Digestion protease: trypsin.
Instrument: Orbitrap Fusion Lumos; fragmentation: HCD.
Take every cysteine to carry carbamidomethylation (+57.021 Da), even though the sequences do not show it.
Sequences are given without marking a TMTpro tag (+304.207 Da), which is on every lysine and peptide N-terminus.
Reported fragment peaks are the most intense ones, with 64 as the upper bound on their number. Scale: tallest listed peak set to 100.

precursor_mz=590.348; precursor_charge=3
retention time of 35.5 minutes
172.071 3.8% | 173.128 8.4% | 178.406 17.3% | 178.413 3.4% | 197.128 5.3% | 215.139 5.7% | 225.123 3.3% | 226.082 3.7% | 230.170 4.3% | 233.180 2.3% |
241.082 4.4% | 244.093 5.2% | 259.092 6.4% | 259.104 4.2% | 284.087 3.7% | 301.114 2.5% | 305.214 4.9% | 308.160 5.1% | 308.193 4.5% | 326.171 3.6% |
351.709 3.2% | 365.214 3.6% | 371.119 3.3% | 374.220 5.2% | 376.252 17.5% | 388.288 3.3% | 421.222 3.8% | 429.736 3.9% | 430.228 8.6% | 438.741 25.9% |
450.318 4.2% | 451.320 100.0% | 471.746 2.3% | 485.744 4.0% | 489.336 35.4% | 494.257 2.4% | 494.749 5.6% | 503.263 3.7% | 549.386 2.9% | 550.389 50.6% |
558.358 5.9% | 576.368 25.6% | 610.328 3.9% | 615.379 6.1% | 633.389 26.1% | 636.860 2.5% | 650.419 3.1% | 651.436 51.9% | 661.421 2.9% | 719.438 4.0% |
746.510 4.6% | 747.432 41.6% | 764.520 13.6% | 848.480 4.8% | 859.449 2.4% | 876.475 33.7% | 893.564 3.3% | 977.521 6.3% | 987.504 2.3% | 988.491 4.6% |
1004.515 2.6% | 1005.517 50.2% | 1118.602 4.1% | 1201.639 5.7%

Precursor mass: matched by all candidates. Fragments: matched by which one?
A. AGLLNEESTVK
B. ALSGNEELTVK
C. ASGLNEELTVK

Answer: B
Ion matches (b and y): 5 for A, 13 for B and 11 for C.

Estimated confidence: 99%
Fragment annotation: y1 +K (451.320) | y2 +V (550.389) | y3 +T (651.436) | y4 +L (764.520) | y5 +E (893.564) | b1 +A (376.252) | b2 +L (489.336) | b3 +S (576.368) | b4 +G (633.389) | b5 +N (747.432) | b6 +E (876.475) | b7 +E (1005.517) | b8 +L (1118.602) | y4-H2O (746.510) | b3-H2O (558.358) | b4-H2O (615.379) | b6-NH3 (859.449) | b7-H2O (987.504) | b7-NH3 (988.491) | b9-H2O (1201.639) | a5 (719.438) | a6 (848.480) | a7 (977.521) | int GN (172.071) | int LT-H2O (197.128) | int LT (215.139) | int NE-H2O (226.082) | int EE-H2O (241.082) | int NE (244.093) | int EE (259.092) | int SGN (259.104) | int GNE (301.114) | intact tag (305.214)